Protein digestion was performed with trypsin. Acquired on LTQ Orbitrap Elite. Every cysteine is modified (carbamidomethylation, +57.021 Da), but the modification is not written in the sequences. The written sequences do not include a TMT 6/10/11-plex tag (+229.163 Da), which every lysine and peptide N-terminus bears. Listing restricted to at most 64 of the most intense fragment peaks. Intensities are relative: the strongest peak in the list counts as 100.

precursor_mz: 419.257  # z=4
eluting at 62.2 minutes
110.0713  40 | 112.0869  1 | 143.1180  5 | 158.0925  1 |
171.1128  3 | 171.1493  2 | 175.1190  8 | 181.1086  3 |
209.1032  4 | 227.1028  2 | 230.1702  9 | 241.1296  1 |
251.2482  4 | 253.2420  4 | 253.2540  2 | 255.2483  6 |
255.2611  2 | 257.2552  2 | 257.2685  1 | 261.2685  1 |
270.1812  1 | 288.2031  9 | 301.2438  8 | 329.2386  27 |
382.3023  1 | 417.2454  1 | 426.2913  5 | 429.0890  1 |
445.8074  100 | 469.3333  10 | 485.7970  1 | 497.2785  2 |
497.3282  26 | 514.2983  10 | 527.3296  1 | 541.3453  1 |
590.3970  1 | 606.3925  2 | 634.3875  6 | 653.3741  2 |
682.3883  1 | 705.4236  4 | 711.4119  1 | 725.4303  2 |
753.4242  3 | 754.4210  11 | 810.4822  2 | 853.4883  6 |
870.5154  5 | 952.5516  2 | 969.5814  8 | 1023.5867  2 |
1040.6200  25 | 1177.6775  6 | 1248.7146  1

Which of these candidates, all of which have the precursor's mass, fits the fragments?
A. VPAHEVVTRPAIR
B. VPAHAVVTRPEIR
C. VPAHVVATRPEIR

B
b and y ions that find a matching peak: 9 for A, 14 for B and 11 for C.

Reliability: 0.99
Fragment matches:
110.0713: immonium H
112.0869: immonium R-NH3
143.1180: internal-AV-CO
158.0925: y1-NH3
171.1128: internal-AV
175.1190: y1
181.1086: internal-AH-CO
209.1032: internal-AH
227.1028: internal-PE
230.1702: intact tag
270.1812: internal-AVV
288.2031: y2
301.2438: a1
329.2386: b1
417.2454: y3
426.2913: b2
469.3333: a3
497.3282: b3
514.2983: y4
606.3925: a4
634.3875: b4
653.3741: y5-NH3
705.4236: b5
754.4210: y6-NH3
853.4883: y7-NH3
870.5154: y7
952.5516: y8-NH3
969.5814: y8
1023.5867: y9-NH3
1040.6200: y9
1177.6775: y10
1248.7146: y11